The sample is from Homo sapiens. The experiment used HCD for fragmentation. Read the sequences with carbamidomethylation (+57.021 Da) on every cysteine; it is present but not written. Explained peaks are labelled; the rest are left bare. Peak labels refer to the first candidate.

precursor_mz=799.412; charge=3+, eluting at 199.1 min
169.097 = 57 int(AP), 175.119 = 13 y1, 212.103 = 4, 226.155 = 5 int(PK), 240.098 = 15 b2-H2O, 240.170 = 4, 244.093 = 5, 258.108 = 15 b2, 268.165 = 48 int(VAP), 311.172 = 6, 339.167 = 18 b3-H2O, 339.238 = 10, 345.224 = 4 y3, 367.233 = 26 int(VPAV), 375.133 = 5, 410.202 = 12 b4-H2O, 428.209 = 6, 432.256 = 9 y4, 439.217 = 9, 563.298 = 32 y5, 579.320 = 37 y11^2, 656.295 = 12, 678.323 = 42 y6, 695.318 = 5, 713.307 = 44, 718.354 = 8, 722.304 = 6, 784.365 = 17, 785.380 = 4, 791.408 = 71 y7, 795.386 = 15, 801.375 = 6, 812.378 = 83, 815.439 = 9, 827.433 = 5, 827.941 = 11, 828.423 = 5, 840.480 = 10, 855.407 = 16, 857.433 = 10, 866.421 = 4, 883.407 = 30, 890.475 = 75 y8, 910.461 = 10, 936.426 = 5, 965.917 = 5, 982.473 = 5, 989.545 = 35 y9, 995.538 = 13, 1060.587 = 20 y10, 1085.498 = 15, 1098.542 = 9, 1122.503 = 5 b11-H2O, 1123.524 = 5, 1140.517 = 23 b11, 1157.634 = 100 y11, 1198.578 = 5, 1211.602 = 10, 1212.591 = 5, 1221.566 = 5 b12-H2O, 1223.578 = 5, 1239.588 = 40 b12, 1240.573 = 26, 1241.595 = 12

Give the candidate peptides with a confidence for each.
1. EQVAPKGDEEGVPAVVIDMSGLR | high

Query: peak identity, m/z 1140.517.
At m/z 1140.517 the ion is b11, which denotes the first 11 residues (EQVAPKGDEEG), charge 1+.

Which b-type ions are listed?
b2, b11 and b12.